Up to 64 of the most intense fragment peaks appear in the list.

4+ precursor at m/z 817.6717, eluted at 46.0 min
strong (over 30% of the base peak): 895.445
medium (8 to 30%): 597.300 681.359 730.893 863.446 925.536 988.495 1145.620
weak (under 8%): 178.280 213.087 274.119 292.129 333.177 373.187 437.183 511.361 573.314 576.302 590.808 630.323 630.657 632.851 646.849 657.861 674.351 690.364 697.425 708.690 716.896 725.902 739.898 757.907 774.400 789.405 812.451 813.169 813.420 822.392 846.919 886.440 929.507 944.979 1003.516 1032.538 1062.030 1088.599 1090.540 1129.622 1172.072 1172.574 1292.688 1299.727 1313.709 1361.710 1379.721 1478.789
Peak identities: 895.445: y16 2+ | 597.300: y16 3+ | 863.446: y16-CH4SO 2+ | 730.893: b14-H2O 2+ | 925.536: b9 | 988.495: y18 2+ | 681.359: b13-H2O 2+ | 1145.620: b11 | 944.979: y17 2+ | 1090.540: y20 2+ | 1361.710: b13-H2O | 1088.599: b10 | 690.364: b13 2+ | 789.405: y14 2+ | 812.451: b8 | 1478.789: b14 | 739.898: b14 2+ | 646.849: b12 2+ | 274.119: internal GFS-H2O | 1062.030: y19 2+ | 813.420: p-NH3 4+ | 813.169: p-H2O 4+ | 630.657: y17 3+ isotope | 846.919: y15 2+ | 1172.574: y21 2+ isotope | 1379.721: b13 | 630.323: y17 3+ | 1129.622: y10 | 573.314: b11 2+ | 886.440: y16-H2O 2+ | 1292.688: b12 | 333.177: y3 | 511.361: b5 | 1299.727: y12 | 1172.072: y21 2+ | 929.507: y8 | 292.129: internal GFS | 697.425: b7 | 213.087: internal PD
Top candidate: KVGLIDADIYGFSVPDMM[Oxidation]GITVRPTIEGEK
Confidence: about even, 60%
Also possible: KVGLIDADIYGFSVPDM[Oxidation]MGITVRPTIEGEK [about even, 40%]
The peaks do not settle the modification site.
Organism: Bacillus subtilis | Measured neutral mass: 3266.658 Da

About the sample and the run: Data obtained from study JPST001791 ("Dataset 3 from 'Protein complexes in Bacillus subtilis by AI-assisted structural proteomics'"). The sample comes from Bacillus subtilis subsp. subtilis str. 168. In-cell crosslinking mass spectrometry with the cleavable crosslinker DSSO was used to map protein-protein interactions in Bacillus subtilis. For this dataset the soluble proteome of crosslinked cells was separated by protein size exclusion chromatography into pools, each digested, with crosslinked peptides enriched and fractionated by cation exchange and peptide size exclusion chromatography before LC-MS; results were used to validate AlphaFold-Multimer models. Cells crosslinked in suspension with DSSO, lysed; soluble proteome fractionated by protein SEC into pools; tryptic digestion; crosslinked peptides enriched by SCX and separated by peptide SEC; Orbitrap Fusion Lumos or Q Exactive HF LC-MS/MS. Digestion: trypsin. Instrument: Orbitrap Fusion Lumos.